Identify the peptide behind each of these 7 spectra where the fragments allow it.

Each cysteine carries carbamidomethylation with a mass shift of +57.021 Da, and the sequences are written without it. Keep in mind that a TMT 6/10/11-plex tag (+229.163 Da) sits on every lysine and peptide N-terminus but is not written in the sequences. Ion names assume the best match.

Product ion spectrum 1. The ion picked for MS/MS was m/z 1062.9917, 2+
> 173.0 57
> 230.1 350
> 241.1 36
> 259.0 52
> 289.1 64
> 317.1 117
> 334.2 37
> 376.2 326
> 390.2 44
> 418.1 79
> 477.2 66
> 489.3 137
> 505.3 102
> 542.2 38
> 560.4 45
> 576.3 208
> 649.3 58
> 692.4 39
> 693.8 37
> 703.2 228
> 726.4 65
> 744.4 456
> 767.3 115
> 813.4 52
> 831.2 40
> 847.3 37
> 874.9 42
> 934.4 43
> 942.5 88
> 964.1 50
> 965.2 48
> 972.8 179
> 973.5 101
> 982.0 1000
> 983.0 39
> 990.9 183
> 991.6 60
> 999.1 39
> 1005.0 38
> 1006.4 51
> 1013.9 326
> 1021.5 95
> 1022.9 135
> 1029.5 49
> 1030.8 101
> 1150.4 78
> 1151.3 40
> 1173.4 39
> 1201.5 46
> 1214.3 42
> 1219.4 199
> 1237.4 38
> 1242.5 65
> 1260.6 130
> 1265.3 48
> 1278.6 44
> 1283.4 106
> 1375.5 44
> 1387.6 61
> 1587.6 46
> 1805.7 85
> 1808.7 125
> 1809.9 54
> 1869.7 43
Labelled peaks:
376.2 → y1 +K
489.3 → y2 +L
576.3 → y3 +S
744.4 → y5 +PA
1808.7 → y15
317.1 → b1 +S
418.1 → b2 +T
505.3 → b3 +S
767.3 → b5 +M[Oxidation]D
726.4 → y5-H2O
813.4 → y6-H3PO4
942.5 → y7-H3PO4
1029.5 → y8-H3PO4
1260.6 → y11-H3PO4
1375.5 → y12-H3PO4
1283.4 → b11-H3PO4
289.1 → a1
390.2 → a2
477.2 → a3
1013.9 → parent-H3PO4^2+
Ranking:
1. STSM[Oxidation]DSGSSES[Phospho]PASLK: 0.70
2. STSM[Oxidation]DS[Phospho]GSSESPASLK: 0.15
3. STSM[Oxidation]DSGSS[Phospho]ESPASLK: 0.05
Observed mass: 2123.969 Da

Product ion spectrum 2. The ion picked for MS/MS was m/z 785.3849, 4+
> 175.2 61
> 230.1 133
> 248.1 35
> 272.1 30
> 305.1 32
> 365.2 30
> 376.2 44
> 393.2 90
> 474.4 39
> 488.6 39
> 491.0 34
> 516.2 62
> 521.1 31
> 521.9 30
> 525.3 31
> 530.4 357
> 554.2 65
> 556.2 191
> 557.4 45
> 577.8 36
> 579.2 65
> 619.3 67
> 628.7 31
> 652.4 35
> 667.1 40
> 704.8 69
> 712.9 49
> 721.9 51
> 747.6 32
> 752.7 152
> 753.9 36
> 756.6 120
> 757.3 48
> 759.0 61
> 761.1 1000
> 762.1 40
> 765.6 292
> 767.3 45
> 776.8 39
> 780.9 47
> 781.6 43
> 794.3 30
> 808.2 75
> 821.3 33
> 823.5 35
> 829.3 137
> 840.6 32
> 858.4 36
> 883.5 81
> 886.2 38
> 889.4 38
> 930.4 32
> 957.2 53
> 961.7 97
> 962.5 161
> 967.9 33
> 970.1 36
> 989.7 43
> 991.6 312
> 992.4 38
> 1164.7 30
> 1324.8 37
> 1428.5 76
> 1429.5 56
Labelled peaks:
175.2 → y1 +R
556.2 → y4 +SFF
1428.5 → y12
393.2 → b1 +Y
619.3 → b3 +PE
530.4 → b7-H3PO4^2+
829.3 → b18-H3PO4^3+
365.2 → a1
883.5 → y21-H3PO4^3+ or y20^3+
991.6 → y15^2+ or b13^2+
761.1 → parent-H3PO4^4+
557.4 → y4 M+1
1429.5 → y12 M+1
Ranking:
1. YPESNRT[Phospho]PVKPSSVEEEDSFFR: 0.90
2. YPES[Phospho]NRTPVKPSSVEEEDSFFR: 0.05
Observed mass: 3137.510 Da

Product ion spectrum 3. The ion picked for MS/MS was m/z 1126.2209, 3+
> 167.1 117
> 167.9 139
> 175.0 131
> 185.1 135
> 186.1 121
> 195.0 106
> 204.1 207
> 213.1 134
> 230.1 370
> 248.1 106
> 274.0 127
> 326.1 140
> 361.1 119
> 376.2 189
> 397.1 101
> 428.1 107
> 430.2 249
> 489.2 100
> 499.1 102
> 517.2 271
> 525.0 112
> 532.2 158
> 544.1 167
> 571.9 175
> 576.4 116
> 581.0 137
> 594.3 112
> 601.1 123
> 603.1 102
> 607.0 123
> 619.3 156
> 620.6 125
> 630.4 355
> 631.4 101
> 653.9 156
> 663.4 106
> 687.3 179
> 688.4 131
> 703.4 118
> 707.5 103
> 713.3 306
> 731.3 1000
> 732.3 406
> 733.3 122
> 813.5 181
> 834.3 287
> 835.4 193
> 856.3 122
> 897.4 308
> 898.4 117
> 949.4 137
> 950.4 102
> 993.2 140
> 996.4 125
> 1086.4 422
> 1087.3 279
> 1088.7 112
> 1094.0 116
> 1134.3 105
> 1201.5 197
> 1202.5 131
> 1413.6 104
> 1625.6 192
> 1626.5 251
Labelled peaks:
175.0 → y1 +R
532.2 → y4 +PLF
619.3 → y5 +S
834.3 → y7 +NT
949.4 → y8 +D
1086.4 → y9 +H
1201.5 → y10 +D
1413.6 → y12 +LV
707.5 → y12^2+
1625.6 → y14 +PD
813.5 → y14^2+
576.4 → y15^3+ +T
430.2 → b2 +TV
517.2 → b3 +S
630.4 → b4 +L
731.3 → b5 +T
1088.7 → b18^2+
499.1 → b3-H2O
713.3 → b5-H2O
897.4 → b7-H3PO4
489.2 → a3
631.4 → b4 M+1
732.3 → b5 M+1
835.4 → y7 M+1
898.4 → b7-H3PO4 M+1
950.4 → y8 M+1
1087.3 → y9 M+1
1202.5 → y10 M+1
Ranking:
1. TVSLTPS[Phospho]PTTQVETPDLVDHDNTSPLFR: 0.50
2. TVSLTPSPTTQVET[Phospho]PDLVDHDNTSPLFR: 0.30
3. TVSLTPSPT[Phospho]TQVETPDLVDHDNTSPLFR: 0.10
4. TVSLTPSPTT[Phospho]QVETPDLVDHDNTSPLFR: 0.10
Observed mass: 3375.641 Da

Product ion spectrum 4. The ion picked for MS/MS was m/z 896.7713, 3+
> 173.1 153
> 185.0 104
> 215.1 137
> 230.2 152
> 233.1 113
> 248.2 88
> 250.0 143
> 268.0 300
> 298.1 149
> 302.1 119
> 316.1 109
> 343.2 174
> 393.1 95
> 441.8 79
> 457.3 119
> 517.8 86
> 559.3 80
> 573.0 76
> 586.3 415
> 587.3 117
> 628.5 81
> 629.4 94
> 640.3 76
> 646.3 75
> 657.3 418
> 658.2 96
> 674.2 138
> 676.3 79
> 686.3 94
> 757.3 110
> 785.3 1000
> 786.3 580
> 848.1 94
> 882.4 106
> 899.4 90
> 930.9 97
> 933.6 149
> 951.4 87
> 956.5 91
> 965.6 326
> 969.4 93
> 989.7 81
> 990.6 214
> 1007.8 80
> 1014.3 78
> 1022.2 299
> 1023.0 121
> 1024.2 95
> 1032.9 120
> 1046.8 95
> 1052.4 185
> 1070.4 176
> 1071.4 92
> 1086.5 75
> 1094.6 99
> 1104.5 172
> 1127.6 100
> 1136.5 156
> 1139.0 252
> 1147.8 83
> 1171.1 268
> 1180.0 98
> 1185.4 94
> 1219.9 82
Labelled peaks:
233.1 → y2 +LT
343.2 → b1 +L
457.3 → b2 +N
586.3 → b3 +E
657.3 → b4 +A
785.3 → b5 +Q
882.4 → b6 +P
441.8 → b6^2+
969.4 → b7 +S
930.9 → b15^2+
1014.3 → b16^2+ +S[Phospho]
1127.6 → b18^2+ +LI
215.1 → y2-H2O
302.1 → y3-H2O
640.3 → b4-NH3
951.4 → b7-H2O
965.6 → b16-H3PO4^2+
1022.2 → b17-H3PO4^2+
1180.0 → b20-H3PO4^2+
587.3 → b3 M+1
658.2 → b4 M+1
786.3 → b5 M+1
Ranking:
1. LNEAQPSTIATSM[Oxidation]RDS[Phospho]LIDSLT: 0.55
2. LNEAQPSTIATS[Phospho]M[Oxidation]RDSLIDSLT: 0.25
3. LNEAQPSTIAT[Phospho]SM[Oxidation]RDSLIDSLT: 0.15
Observed mass: 2687.292 Da

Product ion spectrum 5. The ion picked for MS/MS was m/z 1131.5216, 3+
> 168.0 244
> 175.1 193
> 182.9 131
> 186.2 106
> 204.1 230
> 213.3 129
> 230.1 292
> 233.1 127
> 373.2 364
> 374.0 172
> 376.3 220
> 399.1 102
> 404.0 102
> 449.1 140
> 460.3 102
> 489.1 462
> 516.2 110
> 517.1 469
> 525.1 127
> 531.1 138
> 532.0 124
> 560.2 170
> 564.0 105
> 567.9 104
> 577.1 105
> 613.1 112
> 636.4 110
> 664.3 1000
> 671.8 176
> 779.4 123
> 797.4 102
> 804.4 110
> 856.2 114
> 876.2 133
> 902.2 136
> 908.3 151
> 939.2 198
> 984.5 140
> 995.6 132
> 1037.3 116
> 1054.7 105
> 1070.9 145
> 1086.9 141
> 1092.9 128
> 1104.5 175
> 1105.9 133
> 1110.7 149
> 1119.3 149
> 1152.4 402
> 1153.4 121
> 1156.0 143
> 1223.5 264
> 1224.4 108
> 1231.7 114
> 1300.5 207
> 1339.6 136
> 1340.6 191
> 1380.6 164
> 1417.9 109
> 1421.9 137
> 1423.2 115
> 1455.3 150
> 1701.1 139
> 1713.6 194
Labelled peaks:
175.1 → y1 +R
373.2 → y3 +PT
460.3 → y4 +S
804.4 → y8
404.0 → b2 +SS
517.1 → b3 +L
664.3 → b4 +F
908.3 → b6 +PF
1037.3 → b7 +E
1152.4 → b8 +D
1223.5 → b9 +A
1713.6 → b13
1119.3 → b18^2+
1300.5 → y13-H3PO4
1417.9 → b25-H3PO4^2+
489.1 → a3
1153.4 → b8 M+1
1224.4 → b9 M+1
Ranking:
1. SSLFPFEDAFLDDSHGDQALS[Phospho]SGLSSPTR: 0.60
2. SSLFPFEDAFLDDSHGDQALSSGLS[Phospho]SPTR: 0.20
3. SSLFPFEDAFLDDSHGDQALSSGLSS[Phospho]PTR: 0.10
4. SSLFPFEDAFLDDSHGDQALSS[Phospho]GLSSPTR: 0.05
Observed mass: 3391.543 Da

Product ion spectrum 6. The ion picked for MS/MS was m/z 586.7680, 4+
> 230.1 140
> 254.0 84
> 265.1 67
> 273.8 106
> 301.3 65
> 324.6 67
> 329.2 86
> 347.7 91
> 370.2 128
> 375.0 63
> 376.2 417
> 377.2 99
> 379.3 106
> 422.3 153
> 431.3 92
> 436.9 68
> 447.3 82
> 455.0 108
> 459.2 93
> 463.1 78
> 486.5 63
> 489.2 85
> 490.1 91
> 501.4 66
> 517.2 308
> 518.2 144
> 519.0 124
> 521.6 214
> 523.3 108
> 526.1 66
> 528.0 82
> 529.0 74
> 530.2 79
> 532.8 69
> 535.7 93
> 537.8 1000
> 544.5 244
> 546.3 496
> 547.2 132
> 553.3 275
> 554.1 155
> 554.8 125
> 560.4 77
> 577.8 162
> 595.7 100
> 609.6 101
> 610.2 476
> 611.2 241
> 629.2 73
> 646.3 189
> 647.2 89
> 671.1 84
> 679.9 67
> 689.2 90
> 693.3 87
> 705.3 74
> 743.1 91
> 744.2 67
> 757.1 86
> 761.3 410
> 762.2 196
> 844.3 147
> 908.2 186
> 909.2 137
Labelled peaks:
376.2 → y1 +K
523.3 → y2 +M[Oxidation]
610.2 → y3 +S
379.3 → y4^2+ +M[Oxidation]
517.2 → b3 +ATD
646.3 → b4 +E
761.3 → b5 +D
553.3 → b8-H3PO4^2+
489.2 → a3
377.2 → y1 M+1
518.2 → b3 M+1
611.2 → y3 M+1
647.2 → b4 M+1
762.2 → b5 M+1
Ranking:
1. ATDEDM[Oxidation]QS[Phospho]LASLM[Oxidation]SM[Oxidation]K: 0.60
2. ATDEDM[Oxidation]QSLAS[Phospho]LM[Oxidation]SM[Oxidation]K: 0.35
Observed mass: 2343.043 Da

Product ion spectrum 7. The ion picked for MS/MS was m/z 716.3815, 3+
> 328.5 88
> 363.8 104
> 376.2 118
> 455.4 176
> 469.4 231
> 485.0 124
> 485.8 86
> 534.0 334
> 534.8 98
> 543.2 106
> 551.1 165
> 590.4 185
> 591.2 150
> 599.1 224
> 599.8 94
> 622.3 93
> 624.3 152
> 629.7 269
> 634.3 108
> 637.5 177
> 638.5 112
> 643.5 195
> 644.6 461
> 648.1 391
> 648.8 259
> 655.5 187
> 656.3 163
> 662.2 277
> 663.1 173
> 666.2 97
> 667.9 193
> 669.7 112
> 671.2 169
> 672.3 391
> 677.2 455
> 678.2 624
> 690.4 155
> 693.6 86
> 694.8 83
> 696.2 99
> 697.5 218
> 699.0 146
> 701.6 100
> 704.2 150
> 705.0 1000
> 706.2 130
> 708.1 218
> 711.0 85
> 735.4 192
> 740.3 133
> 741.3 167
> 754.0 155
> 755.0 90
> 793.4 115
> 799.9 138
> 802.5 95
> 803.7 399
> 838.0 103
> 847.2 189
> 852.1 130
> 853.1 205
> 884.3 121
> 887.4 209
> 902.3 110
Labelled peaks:
740.3 → y7
838.0 → y15^2+
469.4 → b6^2+
534.0 → b7^2+ +E
590.4 → b8^2+ +I
648.1 → b9^2+ +D
802.5 → b12^2+ +IPV
852.1 → b13^2+ +V
735.4 → b4-H2O
363.8 → b5-H3PO4^2+
485.0 → y9^2+ or b7-H3PO4^2+
655.5 → b10-H3PO4^2+ or b4-H3PO4
Ranking:
1. SRLS[Phospho]AIEIDIPVVSHTT: 0.65
2. S[Phospho]RLSAIEIDIPVVSHTT: 0.35
Observed mass: 2146.123 Da

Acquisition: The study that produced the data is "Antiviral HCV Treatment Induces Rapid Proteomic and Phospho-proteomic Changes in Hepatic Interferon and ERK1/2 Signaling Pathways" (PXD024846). Biological source: Homo sapiens. The spectra were recorded on Orbitrap Fusion. Low-resolution MS/MS; allow 0.5 m/z on fragment masses.